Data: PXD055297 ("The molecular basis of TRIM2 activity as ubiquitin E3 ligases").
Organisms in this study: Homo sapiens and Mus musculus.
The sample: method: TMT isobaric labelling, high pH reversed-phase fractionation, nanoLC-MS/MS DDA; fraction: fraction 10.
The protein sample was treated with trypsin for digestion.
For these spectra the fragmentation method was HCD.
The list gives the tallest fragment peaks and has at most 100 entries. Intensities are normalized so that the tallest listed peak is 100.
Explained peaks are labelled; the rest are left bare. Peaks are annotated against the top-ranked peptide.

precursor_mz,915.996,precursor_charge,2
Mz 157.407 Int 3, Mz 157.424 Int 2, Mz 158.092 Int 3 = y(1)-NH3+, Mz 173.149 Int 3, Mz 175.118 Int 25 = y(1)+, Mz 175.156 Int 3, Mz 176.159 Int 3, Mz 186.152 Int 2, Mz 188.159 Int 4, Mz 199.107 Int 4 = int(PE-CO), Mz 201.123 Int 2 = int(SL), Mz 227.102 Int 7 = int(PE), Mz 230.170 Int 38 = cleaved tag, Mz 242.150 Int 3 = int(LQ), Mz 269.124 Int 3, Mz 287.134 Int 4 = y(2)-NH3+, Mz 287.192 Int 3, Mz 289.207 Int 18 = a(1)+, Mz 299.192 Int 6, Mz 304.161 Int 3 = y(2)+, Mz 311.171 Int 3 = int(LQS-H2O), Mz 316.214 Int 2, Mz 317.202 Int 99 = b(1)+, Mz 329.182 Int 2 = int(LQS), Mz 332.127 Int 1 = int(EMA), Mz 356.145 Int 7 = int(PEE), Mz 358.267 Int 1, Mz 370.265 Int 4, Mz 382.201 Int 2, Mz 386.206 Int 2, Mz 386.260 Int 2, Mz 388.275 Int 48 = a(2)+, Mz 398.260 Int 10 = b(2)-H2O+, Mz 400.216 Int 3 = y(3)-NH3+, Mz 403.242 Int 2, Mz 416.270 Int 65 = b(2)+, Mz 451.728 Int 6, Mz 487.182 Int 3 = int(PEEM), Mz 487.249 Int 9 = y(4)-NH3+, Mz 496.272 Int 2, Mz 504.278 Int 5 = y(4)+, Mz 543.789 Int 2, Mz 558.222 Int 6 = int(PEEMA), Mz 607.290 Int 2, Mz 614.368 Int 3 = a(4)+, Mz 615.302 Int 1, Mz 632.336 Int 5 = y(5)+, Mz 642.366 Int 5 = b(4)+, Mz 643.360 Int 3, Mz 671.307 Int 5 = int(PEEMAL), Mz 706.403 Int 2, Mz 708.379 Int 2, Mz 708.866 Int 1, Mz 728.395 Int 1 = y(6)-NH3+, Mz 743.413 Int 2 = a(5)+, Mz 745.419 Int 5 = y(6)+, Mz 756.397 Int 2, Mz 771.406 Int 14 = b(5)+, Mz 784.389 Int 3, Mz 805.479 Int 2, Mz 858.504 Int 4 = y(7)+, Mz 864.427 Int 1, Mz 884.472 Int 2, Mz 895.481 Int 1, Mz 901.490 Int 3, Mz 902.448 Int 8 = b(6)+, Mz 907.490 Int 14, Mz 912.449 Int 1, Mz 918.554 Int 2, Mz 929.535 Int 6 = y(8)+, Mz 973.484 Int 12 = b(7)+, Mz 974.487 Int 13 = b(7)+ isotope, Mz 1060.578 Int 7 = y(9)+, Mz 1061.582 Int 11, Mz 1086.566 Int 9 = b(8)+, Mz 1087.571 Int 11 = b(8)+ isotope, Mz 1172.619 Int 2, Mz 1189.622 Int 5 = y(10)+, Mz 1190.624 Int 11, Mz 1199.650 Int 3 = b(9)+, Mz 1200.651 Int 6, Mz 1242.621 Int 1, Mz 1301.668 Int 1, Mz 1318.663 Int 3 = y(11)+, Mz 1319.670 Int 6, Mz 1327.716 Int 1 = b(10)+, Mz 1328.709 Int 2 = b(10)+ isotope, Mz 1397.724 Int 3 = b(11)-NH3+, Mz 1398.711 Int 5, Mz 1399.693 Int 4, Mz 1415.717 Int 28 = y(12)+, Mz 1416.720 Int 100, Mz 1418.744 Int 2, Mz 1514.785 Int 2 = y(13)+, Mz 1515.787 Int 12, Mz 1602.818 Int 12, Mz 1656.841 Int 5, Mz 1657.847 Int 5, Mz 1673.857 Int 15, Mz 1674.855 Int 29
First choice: (tmt)-SVPEEMALLQSLER
ID confidence: 0.99
Runners-up: nothing close
Theoretical neutral mass: 1829.9760 Da
Intensity explained: 62%
Taxon: Mus musculus